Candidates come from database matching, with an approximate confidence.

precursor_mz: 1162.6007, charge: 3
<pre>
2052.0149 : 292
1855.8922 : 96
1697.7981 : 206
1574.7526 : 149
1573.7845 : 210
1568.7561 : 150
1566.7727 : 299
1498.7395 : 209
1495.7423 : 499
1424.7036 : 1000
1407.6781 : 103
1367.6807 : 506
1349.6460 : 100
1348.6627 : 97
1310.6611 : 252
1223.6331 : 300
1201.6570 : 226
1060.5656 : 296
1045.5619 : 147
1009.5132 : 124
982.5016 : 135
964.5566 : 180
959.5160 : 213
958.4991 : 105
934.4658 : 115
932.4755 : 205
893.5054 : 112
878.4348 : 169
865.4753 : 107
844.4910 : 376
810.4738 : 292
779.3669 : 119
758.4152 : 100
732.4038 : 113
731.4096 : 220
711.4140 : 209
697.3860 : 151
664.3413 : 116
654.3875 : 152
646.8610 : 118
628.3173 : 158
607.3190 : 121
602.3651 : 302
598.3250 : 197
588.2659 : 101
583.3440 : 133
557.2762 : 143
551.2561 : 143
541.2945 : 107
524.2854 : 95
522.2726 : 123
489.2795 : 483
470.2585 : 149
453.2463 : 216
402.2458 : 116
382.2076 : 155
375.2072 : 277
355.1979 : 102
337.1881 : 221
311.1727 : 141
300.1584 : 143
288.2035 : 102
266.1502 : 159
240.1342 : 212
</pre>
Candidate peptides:
1. IVAADLAGVTAPAAAAAPVSAMAAGGSYTDLEISNIR (confident, 99%)
Molecular formula: C151H249N41O51S | Calculated monoisotopic mass: 3484.7872 Da | Error: -2.0 ppm | Explained intensity: 62% | Cleavages seen: 21 of 36 | Protein: Acetyltransferase component of pyruvate dehydrogenase complex (M513_10321, A0A085LV41) | Residues: 252-288 | Species: Trichuris suis | Order taken from the database: I1-D5, T10-A17, P18-V19, S20-M22, I36-R37
Explained peaks: {"int APA": 240.13, "y2": 288.20, "int ADL": 300.16, "int APAA": 311.17, "int APVS": 355.20, "int PAAAA": 382.21, "y3": 402.25, "int PAAAAA": 453.25, "b5": 470.26, "y4": 489.28, "y9-NH3++": 522.27, "int PVSAMA": 557.28, "b6": 583.34, "y5": 602.37, "b7": 654.39, "b8": 711.41, "y6": 731.41, "b9": 810.47, "y7": 844.49, "b10-H2O": 893.51, "y8": 959.52, "b11-H2O": 964.56, "y9": 1060.57, "y10": 1223.63, "y11": 1310.66, "y12": 1367.68, "y13-NH3": 1407.68, "y13": 1424.70, "y14": 1495.74, "y15": 1566.77, "y18": 1855.89, "y20": 2052.01}

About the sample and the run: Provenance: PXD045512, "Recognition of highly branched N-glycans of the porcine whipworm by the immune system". The sample under study is from Trichuris suis. The study characterises N-glycans of the porcine whipworm Trichuris suis and tests their recognition by lectins, C-reactive protein and infected pig sera using a natural glycan microarray. The deposited LC-MS/MS run is a proteomic identification of a selected SDS-PAGE gel band from worm material. Digest: trypsin. What were the spectra measured on? Q Exactive.